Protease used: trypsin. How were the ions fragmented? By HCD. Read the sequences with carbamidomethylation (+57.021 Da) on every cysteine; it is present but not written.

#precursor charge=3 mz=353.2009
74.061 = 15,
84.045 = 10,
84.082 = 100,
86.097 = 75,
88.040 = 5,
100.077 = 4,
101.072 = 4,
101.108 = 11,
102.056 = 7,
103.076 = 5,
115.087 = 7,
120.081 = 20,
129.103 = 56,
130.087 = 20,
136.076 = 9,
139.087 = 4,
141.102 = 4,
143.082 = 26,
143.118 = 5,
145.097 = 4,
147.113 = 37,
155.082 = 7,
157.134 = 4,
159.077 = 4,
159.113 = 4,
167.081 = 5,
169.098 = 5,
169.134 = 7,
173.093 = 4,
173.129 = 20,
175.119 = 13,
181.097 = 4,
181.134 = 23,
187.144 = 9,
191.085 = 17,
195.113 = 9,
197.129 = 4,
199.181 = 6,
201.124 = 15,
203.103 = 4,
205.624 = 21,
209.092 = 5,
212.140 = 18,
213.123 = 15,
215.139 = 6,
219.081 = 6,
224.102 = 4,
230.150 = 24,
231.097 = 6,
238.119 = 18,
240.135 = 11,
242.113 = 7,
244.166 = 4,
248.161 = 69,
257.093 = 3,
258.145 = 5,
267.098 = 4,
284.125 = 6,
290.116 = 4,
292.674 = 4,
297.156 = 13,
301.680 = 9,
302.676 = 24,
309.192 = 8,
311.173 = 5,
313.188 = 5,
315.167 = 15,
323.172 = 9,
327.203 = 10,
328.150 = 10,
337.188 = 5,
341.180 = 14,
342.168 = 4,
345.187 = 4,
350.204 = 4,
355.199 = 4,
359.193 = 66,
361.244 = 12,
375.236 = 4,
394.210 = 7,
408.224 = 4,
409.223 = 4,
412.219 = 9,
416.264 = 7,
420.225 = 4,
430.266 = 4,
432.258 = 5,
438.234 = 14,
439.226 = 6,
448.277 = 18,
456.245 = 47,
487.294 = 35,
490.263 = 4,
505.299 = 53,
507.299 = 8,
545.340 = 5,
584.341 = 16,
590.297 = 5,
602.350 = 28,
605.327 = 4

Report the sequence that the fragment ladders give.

The precursor sits at m/z 353.2009 with charge 3+, so the neutral mass is 1056.581 Da.

y ions: C-terminus first, starting mass water plus a proton (19.018):
y1 147.113: +128.095 = K
y2 248.161: +101.048 = T
y3 361.244: +113.083 = L/I
y4 448.277: +87.033 = S
y5 505.299: +57.022 = G
y6 602.350: +97.051 = P
From the final y ion to the full peptide (MH+): 455.24 = unidentified residues

b series, N-terminal residue first, counted from a proton (1.007):
b2 230.150: +229.143 = possibly K + T (order not shown)
b3 359.193: +129.043 = E
b4 456.245: +97.052 = P

So far the sequence reads (229.143 Da)EPPGSLTK, with masses in place of the unread parts. Any L could be I.

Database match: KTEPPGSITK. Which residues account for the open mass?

- KT: calculated 229.143, observed 229.143
The whole peptide comes to 1056.582 Da, against 1056.581 measured.

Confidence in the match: 0.99
Labelled peaks: 74.061: y1²⁺, 84.045: imm(E-H2O), 84.082: imm(K-NH3), 86.097: imm(L/I), 101.108: a1, 102.056: imm(E), 129.103: y1-H2O, 130.087: y1-NH3, 147.113: y1, 155.082: PG internal, 173.129: SI-CO internal, 187.144: IT-CO internal, 195.113: PP internal, 197.129: IT-H2O internal, 201.124: SI internal, 203.103: TE-CO internal, 212.140: b2-H2O, 213.123: b2-NH3, 215.139: IT internal, 224.102: PGS-H2O internal, 230.150: b2, 231.097: TE internal, 240.135: GSI-H2O internal, 242.113: PGS internal, 248.161: y2, 258.145: GSI internal, 292.674: y6-H2O²⁺, 301.680: y6²⁺, 328.150: TEP internal, 341.180: b3-H2O, 342.168: b3-NH3, 350.204: y7²⁺, 355.199: PGSI internal, 359.193: b3, 361.244: y3, 430.266: y4-H2O, 438.234: b4-H2O, 448.277: y4, 456.245: b4, 505.299: y5, 584.341: y6-H2O, 602.350: y6